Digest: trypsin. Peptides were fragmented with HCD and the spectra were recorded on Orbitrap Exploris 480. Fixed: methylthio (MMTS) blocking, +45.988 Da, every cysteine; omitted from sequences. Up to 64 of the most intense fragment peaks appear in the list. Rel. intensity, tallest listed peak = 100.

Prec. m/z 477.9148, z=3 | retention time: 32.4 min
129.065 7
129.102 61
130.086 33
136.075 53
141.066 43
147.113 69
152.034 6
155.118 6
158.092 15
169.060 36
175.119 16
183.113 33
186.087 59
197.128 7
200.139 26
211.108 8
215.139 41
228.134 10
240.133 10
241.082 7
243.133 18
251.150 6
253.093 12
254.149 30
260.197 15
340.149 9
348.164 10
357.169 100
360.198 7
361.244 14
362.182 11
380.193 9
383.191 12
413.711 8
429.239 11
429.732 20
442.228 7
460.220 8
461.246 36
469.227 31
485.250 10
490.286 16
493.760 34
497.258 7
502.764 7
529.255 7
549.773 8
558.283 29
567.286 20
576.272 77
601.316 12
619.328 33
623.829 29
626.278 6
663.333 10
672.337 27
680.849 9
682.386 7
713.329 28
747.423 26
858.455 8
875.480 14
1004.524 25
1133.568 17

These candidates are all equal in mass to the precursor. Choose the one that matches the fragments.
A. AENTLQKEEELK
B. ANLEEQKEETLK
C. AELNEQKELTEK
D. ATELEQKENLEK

Choose B, ANLEEQKEETLK. b and y ions that find a matching peak: 4 for A, 14 for B, 8 for C and 2 for D.

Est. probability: 0.99
Peak assignments: y1-H2O = 129.10, y1-NH3 = 130.09, y1 = 147.11, a2 = 158.09, b2-NH3 = 169.06, b2 = 186.09, internal TL-H2O = 197.13, internal NL-CO = 200.14, internal TL = 215.14, internal NL = 228.13, internal LE = 243.13, y2 = 260.20, y3 = 361.24, y7-H2O^2 = 429.24, y7-NH3^2 = 429.73, y4 = 490.29, y8-H2O^2 = 493.76, y8^2 = 502.76, y9-H2O^2 = 558.28, y9^2 = 567.29, y5-H2O = 601.32, y5 = 619.33, y10^2 = 623.83, y11-NH3^2 = 672.34, y11^2 = 680.85, y6 = 747.42, y7-NH3 = 858.46, y7 = 875.48, y8 = 1004.52, y9 = 1133.57